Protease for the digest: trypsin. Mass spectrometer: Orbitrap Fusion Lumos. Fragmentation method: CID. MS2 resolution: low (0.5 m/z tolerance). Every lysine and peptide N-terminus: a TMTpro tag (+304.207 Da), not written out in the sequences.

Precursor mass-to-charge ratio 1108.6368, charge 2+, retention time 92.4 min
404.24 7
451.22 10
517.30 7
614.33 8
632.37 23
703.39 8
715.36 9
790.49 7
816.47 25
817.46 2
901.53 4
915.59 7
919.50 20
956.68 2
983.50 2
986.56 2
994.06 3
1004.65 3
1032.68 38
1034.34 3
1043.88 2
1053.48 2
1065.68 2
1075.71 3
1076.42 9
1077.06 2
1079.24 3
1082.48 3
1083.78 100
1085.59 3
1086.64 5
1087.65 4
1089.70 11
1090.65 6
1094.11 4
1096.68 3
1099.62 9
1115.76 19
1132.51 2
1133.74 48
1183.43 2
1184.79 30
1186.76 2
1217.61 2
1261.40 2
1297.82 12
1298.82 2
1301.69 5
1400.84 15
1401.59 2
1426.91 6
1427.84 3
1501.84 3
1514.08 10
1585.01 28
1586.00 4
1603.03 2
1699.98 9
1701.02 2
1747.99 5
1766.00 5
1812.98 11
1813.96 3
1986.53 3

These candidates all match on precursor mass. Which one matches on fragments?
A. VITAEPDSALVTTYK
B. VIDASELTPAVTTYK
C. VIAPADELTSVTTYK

(B)
The matched b and y ions number 16 for A, 27 for B and 14 for C.

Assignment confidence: confident
Matched peaks:
b1	404.24
y1	451.22
b2	517.30
y2 or b3-H2O	614.33
b3	632.37
b4	703.39
y3	715.36
b5	790.49
y4	816.47
y4 isotope	817.46
b6-H2O	901.53
y5	915.59
b6	919.50
y6	986.56
a7	1004.65
b7	1032.68
y7-H2O	1065.68
y7	1083.78
precursor-H2O 2+	1099.62
b8-H2O	1115.76
b8	1133.74
y8	1184.79
y9	1297.82
y9 isotope	1298.82
b10	1301.69
b11	1400.84
y10	1426.91
y10 isotope	1427.84
b12	1501.84
y11	1514.08
y12	1585.01
y12 isotope	1586.00
b13	1603.03
y13	1699.98
y13 isotope	1701.02
b14-H2O	1747.99
b14	1766.00
y14	1812.98
y14 isotope	1813.96